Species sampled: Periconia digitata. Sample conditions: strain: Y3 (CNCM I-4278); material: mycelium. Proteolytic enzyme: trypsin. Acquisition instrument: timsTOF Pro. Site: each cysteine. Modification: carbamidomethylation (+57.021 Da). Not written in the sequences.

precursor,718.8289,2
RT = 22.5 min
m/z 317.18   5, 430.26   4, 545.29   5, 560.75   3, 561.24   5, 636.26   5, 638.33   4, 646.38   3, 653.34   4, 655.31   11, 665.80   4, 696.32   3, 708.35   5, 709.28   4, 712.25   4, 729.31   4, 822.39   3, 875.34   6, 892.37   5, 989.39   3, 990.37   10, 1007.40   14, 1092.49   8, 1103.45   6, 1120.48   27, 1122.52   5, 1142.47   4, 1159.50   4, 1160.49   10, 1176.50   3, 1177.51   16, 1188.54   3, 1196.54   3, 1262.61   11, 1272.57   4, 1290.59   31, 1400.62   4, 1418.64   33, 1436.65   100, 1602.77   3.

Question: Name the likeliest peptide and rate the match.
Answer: QKDDGANYDIGLQ (confidence 0.99)

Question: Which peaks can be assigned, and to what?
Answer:
1436.65	precursor
1290.59	b12
1120.48	b10
1177.51	b11
1007.40	b9
990.37	b9-NH3
1160.49	b11-NH3
1092.49	a10
1103.45	b10-NH3
875.34	b8-NH3
317.18	y3
545.29	y5
892.37	b8
708.35	y6
729.31	b7
1159.50	b11-H2O
430.26	y4
1272.57	b12-H2O
989.39	b9-H2O
822.39	y7
560.75	b10++

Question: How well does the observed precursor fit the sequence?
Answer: Against the calculated m/z of 718.8362, the error is -10.2 ppm.

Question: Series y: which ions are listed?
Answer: y3, y4, y5, y6 and y7.

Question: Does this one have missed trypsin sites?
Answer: Missed sites: 1, after K2.